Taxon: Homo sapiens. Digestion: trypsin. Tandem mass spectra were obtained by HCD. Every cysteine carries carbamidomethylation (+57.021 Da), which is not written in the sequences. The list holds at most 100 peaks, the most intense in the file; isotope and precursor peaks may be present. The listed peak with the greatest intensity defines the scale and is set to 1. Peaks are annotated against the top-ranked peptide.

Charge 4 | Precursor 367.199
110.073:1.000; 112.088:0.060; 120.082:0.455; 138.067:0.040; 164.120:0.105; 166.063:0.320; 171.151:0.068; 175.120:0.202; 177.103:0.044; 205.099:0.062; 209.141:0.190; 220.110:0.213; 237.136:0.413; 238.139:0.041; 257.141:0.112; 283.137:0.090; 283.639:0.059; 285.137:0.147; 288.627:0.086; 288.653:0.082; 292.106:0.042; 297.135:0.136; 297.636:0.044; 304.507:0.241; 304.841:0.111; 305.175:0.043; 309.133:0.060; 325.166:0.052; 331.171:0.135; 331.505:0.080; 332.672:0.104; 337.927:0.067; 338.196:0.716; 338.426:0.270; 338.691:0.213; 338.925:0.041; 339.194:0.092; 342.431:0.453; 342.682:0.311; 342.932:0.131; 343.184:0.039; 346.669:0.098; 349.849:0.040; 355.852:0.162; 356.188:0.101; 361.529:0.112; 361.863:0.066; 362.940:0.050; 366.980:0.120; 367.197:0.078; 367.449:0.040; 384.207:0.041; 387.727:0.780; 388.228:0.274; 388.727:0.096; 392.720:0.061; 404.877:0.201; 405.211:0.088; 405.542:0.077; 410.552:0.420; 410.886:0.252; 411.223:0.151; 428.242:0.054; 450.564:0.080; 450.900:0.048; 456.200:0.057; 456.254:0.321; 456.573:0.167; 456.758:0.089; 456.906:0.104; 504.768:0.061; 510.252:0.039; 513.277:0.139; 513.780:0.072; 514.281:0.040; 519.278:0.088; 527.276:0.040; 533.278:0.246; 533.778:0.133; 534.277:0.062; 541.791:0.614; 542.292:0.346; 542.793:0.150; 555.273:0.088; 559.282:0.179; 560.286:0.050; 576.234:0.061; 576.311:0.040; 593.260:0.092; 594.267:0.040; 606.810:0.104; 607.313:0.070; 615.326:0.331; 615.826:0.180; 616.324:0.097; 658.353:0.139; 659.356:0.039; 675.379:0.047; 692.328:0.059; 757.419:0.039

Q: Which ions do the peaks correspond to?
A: y1+ (175.12), y4+ (576.31), y4++ (288.65), y5+ (675.38), y5++ (338.20), y6++ (387.73), y7++ (456.25), y7+++ (304.51), y8++ (513.28), y9++ (541.79), y9+++ (361.53), y10++ (615.33), y10+++ (410.55), y11++++ (342.43), b2+ (237.14), b3+ (384.21), b5+ (555.27), b6+ (692.33), b6++ (346.67), y3-NH3+ (428.24), y4-NH3+ (559.28), y5-NH3+ (658.35), y6-NH3+ (757.42), y8-NH3++ (504.77), y9-NH3++ (533.28), y10-NH3++ (606.81), a2+ (209.14), a5+ (527.28), p-NH3++++ (362.94), p++++ (367.20), int FG-CO (177.10), int FG (205.10), int HF-CO (257.14), int HF (285.14), int GNH (309.13), int HFGN (456.20), immonium H (110.07), immonium R-NH3 (112.09), immonium F (120.08), b2+ isotope (238.14), y7+++ isotope (304.84), y7+++ 2nd isotope (305.18), y11++++ isotope (342.68), y11++++ 2nd isotope (342.93), y11++++ 3rd isotope (343.18), y9+++ isotope (361.86), p++++ isotope (367.45), y6++ isotope (388.23), y6++ 2nd isotope (388.73), y10+++ isotope (410.89), y10+++ 2nd isotope (411.22), y7++ isotope (456.76), y8++ isotope (513.78), y8++ 2nd isotope (514.28), y9-NH3++ isotope (533.78), y9-NH3++ 2nd isotope (534.28), y9++ isotope (542.29), y9++ 2nd isotope (542.79), y4-NH3+ isotope (560.29), y10-NH3++ isotope (607.31), y10++ isotope (615.83), y10++ 2nd isotope (616.32), y5-NH3+ isotope (659.36)

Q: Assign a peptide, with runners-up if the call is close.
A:
- VHFGNHVVMNRR: 99%